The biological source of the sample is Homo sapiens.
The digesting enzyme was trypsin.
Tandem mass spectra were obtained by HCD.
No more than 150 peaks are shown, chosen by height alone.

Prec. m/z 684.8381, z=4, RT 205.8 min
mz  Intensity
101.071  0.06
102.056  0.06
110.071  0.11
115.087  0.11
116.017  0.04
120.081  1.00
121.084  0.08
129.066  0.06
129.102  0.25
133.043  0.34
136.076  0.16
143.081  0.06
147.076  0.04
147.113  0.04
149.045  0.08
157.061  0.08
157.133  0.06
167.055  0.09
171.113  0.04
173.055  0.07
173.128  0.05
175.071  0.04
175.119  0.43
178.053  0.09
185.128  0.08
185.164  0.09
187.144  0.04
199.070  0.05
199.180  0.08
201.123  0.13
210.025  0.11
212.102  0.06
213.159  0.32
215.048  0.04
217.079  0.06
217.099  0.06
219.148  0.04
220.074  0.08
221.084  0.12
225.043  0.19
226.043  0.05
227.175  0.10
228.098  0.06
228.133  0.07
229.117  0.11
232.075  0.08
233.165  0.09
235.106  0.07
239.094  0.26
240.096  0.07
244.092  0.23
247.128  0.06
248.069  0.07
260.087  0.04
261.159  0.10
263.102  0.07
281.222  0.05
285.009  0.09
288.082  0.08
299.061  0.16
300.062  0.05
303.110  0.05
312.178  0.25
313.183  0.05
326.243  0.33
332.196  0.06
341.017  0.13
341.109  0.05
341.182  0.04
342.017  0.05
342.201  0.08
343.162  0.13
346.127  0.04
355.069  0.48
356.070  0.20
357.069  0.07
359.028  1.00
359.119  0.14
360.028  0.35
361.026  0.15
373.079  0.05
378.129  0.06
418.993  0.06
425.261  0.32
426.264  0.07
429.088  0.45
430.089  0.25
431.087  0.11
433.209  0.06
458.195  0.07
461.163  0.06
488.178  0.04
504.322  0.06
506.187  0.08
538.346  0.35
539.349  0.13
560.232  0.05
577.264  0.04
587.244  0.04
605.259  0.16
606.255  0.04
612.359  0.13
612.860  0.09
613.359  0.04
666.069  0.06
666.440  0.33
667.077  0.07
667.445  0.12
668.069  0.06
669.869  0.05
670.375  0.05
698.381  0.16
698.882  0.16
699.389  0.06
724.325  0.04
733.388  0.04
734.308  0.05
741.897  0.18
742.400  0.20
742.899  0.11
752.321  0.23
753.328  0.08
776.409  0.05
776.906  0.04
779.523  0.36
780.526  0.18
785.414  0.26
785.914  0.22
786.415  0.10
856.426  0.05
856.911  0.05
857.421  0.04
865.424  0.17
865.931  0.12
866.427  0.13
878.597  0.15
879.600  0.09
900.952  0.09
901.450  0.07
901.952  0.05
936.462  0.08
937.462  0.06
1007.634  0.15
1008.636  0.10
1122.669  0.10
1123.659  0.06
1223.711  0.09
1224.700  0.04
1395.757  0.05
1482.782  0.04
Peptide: FDDGAVFLAAC[Carbamidomethyl]SSGDTDEVLKLLHR
Chance of being right: 99%
Modifications: carbamidomethylation on C11; Error: +0.3 ppm; Species: Homo sapiens; Observed mass: 2735.323 Da
Assignments: 175.119 (y1); 312.178 (y2); 425.261 (y3); 538.346 (y4); 666.440 (y5); 779.523 (y6); 878.597 (y7); 1007.634 (y8); 504.322 (y8++); 1122.669 (y9); 1223.711 (y10); 612.359 (y10++); 669.869 (y11++); 1395.757 (y12); 698.381 (y12++); 1482.782 (y13); 741.897 (y13++); 785.414 (y14++); 900.952 (y16++); 263.102 (b2); 378.129 (b3); 506.187 (b5); 605.259 (b6); 752.321 (b7); 733.388 (y13-NH3++); 776.409 (y14-H2O++); 856.426 (y15-H2O++); 856.911 (y15-NH3++); 488.178 (b5-H2O); 587.244 (b6-H2O); 734.308 (b7-H2O); 235.106 (a2); 577.264 (a6); 724.325 (a7); 101.071 (int(GA-CO)); 115.087 (int(AA-CO)); 129.066 (int(GA)); 143.081 (int(AA)); 147.076 (int(SS-CO)); 157.061 (int(SS-H2O)); 157.133 (int(LA-CO)); 171.113 (int(AV)); 173.055 (int(DG)); 175.071 (int(SS)); 185.128 (int(LA)); 185.164 (int(VL-CO)); 199.180 (int(LL-CO)); 201.123 (int(EV-CO)); 213.159 (int(VL)); 220.074 (int(C[Carbamidomethyl]S-CO)); 227.175 (int(LL)); 228.133 (int(GAV)); 229.117 (int(EV)); 232.075 (int(AC[Carbamidomethyl])); 233.165 (int(FL-CO)); 244.092 (int(DGA)); 248.069 (int(C[Carbamidomethyl]S)); 260.087 (int(SGD)); 261.159 (int(FL)); 288.082 (int(DDG)); 303.110 (int(AAC[Carbamidomethyl])); 332.196 (int(FLA)); 342.201 (int(EVL)); 343.162 (int(DGAV)); 346.127 (int(TDE)); 359.119 (int(DDGA)); 102.056 (E immonium); 110.071 (H immonium); 120.081 (F immonium); 133.043 (C(cam) immonium); 121.084 (F immonium isotope); 313.183 (y2 isotope); 426.264 (y3 isotope); 539.349 (y4 isotope); 612.860 (y10++ isotope); 613.359 (y10++ 2nd isotope); 667.445 (y5 isotope); 670.375 (y11++ isotope); 698.882 (y12++ isotope); 699.389 (y12++ 2nd isotope); 742.400 (y13++ isotope); 742.899 (y13++ 2nd isotope); 753.328 (b7 isotope); 776.906 (y14-H2O++ isotope); 780.526 (y6 isotope); 785.914 (y14++ isotope); 786.415 (y14++ 2nd isotope); 879.600 (y7 isotope); 901.450 (y16++ isotope); 901.952 (y16++ 2nd isotope); 1008.636 (y8 isotope)